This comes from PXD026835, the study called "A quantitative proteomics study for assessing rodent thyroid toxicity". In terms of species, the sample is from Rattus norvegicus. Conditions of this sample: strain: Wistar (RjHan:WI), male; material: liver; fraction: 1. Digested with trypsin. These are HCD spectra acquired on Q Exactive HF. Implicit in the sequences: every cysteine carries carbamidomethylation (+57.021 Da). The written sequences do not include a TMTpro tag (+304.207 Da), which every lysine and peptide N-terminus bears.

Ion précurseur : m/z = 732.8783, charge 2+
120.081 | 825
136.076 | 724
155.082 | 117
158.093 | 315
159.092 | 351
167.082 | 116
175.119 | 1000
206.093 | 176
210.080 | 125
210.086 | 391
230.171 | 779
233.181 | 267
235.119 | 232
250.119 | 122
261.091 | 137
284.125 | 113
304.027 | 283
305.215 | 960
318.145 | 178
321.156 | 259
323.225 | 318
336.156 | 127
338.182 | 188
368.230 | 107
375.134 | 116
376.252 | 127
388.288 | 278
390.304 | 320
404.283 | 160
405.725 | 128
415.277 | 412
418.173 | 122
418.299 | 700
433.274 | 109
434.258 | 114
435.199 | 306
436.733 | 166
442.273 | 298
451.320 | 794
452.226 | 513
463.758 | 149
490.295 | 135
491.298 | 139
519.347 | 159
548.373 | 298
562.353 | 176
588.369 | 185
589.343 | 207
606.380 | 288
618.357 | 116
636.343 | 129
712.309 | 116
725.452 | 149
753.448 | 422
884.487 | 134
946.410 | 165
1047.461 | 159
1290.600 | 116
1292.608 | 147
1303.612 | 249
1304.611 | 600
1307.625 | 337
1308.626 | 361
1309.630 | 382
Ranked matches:
* LTSFMENYR - 99%
Mods: only the fixed ones | Elemental formula: C59[13C]7H102N14[15N]2O19S | Monoisotopic mass: 1463.7403 Da | Matched intensity: 46% | Cleavages seen: 8 of 8 | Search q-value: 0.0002 | Stretches of unproven order: none
Assigned peaks: [(175.12, "y1"), (305.22, "tag ion"), (120.08, "immonium F"), (136.08, "immonium Y"), (418.30, "b1"), (452.23, "y3"), (753.45, "b4"), (390.30, "a1"), (158.09, "y1-NH3"), (435.20, "y3-NH3"), (606.38, "b3"), (321.16, "y2-NH3"), (338.18, "y2"), (588.37, "b3-H2O"), (318.15, "int(TSF-H2O)"), (946.41, "y7"), (1047.46, "y8"), (519.35, "b2"), (725.45, "a4"), (884.49, "b5"), (336.16, "int(TSF)"), (712.31, "y5"), (375.13, "int(MEN)")]